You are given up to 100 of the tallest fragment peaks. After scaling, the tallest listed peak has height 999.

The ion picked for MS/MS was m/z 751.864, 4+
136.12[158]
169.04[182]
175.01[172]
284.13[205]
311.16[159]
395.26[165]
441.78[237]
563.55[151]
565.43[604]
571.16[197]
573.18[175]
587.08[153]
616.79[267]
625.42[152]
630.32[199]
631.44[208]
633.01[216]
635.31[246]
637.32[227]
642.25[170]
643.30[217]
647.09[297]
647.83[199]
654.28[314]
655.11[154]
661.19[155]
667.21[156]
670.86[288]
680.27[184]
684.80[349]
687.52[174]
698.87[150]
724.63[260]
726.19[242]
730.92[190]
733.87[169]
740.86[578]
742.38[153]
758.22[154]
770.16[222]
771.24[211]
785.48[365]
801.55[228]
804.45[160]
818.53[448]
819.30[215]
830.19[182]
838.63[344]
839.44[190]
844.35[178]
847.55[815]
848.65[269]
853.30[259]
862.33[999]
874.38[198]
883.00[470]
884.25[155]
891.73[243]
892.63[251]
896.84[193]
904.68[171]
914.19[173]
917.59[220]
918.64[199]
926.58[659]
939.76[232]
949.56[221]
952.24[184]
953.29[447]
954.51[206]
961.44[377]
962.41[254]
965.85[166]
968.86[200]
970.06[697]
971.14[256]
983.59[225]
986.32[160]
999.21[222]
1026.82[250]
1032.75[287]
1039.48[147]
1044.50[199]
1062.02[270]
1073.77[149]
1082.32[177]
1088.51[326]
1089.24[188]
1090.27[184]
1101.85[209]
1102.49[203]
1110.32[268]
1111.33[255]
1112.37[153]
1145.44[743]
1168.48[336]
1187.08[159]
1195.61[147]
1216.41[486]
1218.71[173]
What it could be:
#1 YM[+15.9949]M[+15.9949]IVDPAISSAGPAGSYRPYDEGLRR [99%]
Mods: oxidation on M2 and oxidation on M3 | Molecular formula: C130H202N36O42S2 | Monoisotopic mass: 3003.4219 Da | Matched intensity: 26% | Neutral mass: 3003.427 Da
Identified fragments: 175.01 is y1, 630.32 is y5, 847.55 is y15^2, 565.43 is y15^3, 883.00 is y16^2, 926.58 is y17^2, 970.06 is y18^2, 1026.82 is y19^2, 1062.02 is y20^2, 740.86 is y21^3, 1168.48 is y22^2, 311.16 is b2, 571.16 is b4, 785.48 is b6, 953.29 is b8, 684.80 is b13^2 or y19^3, 136.12 is immonium Y

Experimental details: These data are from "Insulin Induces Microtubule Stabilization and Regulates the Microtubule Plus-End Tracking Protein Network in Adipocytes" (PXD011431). Organisms in this study: Rattus norvegicus and Mus musculus. Fragment masses are of low resolution, good to about 0.5 m/z.